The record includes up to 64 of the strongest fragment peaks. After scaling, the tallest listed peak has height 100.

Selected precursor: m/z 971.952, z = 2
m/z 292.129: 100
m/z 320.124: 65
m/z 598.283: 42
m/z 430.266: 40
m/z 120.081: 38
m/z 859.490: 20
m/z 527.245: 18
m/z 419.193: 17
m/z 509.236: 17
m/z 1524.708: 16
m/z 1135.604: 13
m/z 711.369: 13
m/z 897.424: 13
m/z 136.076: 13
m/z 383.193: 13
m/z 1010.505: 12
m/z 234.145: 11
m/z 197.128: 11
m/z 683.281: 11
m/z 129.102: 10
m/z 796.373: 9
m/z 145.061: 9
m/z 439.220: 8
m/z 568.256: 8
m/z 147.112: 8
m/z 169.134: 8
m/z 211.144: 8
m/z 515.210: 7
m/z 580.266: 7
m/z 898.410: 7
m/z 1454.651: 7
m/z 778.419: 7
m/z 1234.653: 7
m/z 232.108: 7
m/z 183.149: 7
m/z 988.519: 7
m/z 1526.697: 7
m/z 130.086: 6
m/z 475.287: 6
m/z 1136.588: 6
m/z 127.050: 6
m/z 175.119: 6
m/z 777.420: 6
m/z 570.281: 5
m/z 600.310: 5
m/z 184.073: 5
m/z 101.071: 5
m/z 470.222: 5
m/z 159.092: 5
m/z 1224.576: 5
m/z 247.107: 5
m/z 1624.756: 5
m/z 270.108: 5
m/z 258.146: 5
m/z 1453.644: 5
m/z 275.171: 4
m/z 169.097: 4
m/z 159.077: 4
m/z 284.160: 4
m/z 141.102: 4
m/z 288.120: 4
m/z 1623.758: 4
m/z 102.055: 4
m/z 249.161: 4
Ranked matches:
- (cam)-DFVANDDVLTLDEYEK (prob. 65%)
- D(cam)FVANDDVLTLDEYEK (prob. 5%)
Interpreted peaks (top candidate): immonium E (102.055), immonium F (120.081), y1-H2O (129.102), y1-NH3 (130.086), immonium Y (136.076), a1 (145.061), y1 (147.112), y2-H2O (258.146), a2 (292.129), b2 (320.124), b3 (419.193), y3 (439.220), y4 (568.256), y5 (683.281), y6 (796.373), y7 (897.424), y8 (1010.505), y10 (1224.576), y12 (1453.644), y12 isotope (1454.651), y13 (1524.708), y14 (1623.758), y14 isotope (1624.756)

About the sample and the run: Organism: Chlorella vulgaris. Experimental condition: material: whole cells; treatment: spark discharge; extract: pellet; time: directly processed. Proteins were digested with trypsin. How were the spectra acquired? On Q Exactive, using HCD.